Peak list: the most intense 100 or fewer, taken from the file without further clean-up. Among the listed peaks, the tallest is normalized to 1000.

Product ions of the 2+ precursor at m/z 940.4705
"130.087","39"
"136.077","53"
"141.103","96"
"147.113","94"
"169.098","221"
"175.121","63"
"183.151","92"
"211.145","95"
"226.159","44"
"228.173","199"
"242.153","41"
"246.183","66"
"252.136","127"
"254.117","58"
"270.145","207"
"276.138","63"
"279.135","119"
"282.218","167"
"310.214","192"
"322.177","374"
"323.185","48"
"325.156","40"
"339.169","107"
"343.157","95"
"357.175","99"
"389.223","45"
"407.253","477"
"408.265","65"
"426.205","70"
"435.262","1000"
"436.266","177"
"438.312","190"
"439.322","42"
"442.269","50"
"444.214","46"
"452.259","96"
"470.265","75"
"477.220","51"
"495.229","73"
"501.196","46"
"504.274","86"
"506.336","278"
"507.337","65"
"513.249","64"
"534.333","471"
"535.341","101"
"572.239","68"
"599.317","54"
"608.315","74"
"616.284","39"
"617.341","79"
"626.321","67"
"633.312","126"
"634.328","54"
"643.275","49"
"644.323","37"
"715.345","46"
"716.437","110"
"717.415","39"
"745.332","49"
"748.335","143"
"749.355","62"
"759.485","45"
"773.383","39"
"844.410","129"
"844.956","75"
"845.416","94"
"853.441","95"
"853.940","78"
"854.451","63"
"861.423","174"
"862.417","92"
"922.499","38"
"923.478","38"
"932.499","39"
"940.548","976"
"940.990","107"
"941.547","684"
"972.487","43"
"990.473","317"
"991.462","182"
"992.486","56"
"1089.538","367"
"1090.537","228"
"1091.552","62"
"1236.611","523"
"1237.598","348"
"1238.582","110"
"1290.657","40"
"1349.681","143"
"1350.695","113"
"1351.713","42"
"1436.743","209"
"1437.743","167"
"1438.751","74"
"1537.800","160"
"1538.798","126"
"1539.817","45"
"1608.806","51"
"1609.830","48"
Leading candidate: SSPATSLFVELDEEEVK (very strong)
Precursor error: +8.8 ppm
Intensity explained: 34%
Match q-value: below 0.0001
Protein: Bcl-2-like protein 13 (BCL2L13, Q9BXK5)
Precursor neutral mass: 1878.926 Da
Peak identities:
130.087,y1-17
147.113,y1
228.173,y2-18
246.183,y2
252.136,int(PAT-18)
254.117,b3-18
270.145,int(PAT)
325.156,b4-18
343.157,b4
426.205,b5-18
444.214,b5
470.265,int(PATSL)
504.274,y4
616.284,y5-17
626.321,b7-18
633.312,y5
644.323,b7
748.335,y6
773.383,b8-18
844.410,y7-17
845.416,y7-17 isotope
853.441,y15^2
853.940,y15^2 isotope
861.423,y7
990.473,y8
1089.538,y9
1090.537,y9 isotope
1236.611,y10
1349.681,y11
1350.695,y11 isotope
1436.743,y12
1437.743,y12 isotope
1438.751,y12 2nd isotope
1537.800,y13
1538.798,y13 isotope
1608.806,y14

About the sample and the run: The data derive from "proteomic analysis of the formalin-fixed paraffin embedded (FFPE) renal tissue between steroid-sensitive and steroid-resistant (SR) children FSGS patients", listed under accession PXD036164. Origin (species): Homo sapiens. The sample: material: kidney biopsy, formalin-fixed paraffin-embedded; clinical group: focal segmental glomerulosclerosis (children). Protein digestion was performed with trypsin. The spectra come from Q Exactive HF, and fragmentation was by HCD.